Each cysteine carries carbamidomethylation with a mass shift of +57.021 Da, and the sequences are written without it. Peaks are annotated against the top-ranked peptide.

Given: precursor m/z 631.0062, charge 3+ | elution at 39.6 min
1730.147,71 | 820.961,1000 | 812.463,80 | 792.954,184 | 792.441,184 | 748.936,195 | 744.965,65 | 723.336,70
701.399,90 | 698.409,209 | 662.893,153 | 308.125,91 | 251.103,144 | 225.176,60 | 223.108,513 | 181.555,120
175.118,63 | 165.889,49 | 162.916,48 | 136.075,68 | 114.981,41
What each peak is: y_1 +R 175.118, y_7 701.399, y_13^2 662.893, y_14^2 +A 698.409, y_15^2 +T 748.936, y_16^2 +S 792.441, y_17^2 +G 820.961, b_2 +SY 251.103, b_3 +G 308.125, a_2 223.108, immonium Y 136.075
Putative peptide: SYGSTASVRAPLGAGVIER
Certainty: 0.90
Other possibilities: none
Elemental formula: C81H135N25O27 | Intensity explained: 77% | Bonds covered: 7 of 18 | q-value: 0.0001 | Protein match: LysM and putative peptidoglycan-binding domain-containing protein 2 (LYSMD2, Q8IV50) | Protein's organism: Homo sapiens

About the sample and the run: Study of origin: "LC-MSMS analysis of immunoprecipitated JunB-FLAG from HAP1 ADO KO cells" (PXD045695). Taxonomy: Homo sapiens. Experimental condition: strain: HAP1; material: cells; genotype: ADO knockout, transfected with JUNB-FLAG plasmid; health: chronic myelogenous leukemia derived cell line; treatment: non-targeting control siRNA; dose: 25 nM siRNA; medium: IMDM; extract: JUNB-FLAG immunoprecipitation (Flag-Trap), Arg-C digest. Note that the data were acquired on Orbitrap Eclipse with HCD fragmentation.